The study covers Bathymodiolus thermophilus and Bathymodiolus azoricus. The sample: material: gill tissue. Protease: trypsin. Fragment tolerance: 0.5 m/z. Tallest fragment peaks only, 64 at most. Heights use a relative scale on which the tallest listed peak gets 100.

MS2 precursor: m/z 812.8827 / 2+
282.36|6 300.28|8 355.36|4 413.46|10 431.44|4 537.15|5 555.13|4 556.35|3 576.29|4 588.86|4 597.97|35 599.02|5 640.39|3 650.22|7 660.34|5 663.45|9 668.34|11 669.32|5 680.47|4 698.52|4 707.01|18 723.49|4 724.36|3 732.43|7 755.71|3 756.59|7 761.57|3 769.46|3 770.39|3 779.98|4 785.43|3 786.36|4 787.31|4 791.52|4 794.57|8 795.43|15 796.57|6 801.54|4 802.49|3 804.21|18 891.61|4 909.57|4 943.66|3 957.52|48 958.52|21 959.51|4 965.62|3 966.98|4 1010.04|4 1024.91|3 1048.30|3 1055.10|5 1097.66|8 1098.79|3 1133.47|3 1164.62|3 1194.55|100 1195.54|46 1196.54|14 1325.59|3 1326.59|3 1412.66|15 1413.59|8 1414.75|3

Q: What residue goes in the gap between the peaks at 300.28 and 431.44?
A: The match is methionine (M): gap 131.16, residue mass 131.04.

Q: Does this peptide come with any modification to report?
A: No, there is none to report.

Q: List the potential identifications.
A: IVSMPSTDAFDAQDK
Estimated probability: 0.98
Could also be: none found

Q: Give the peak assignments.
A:
576.29  y5
723.49  y6
794.57  y7
909.57  y8
1097.66  y10
1194.55  y11
597.97  y11^2
1325.59  y12
663.45  y12^2
1412.66  y13
707.01  y13^2
756.59  y14^2
300.28  b3
431.44  b4
1164.62  b11
282.36  b3-H2O
413.46  b4-H2O
698.52  b7-H2O
804.21  prec-H2O^2
1098.79  y10 M+1
1195.54  y11 M+1
1413.59  y13 M+1

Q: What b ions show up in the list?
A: b3, b4 and b11.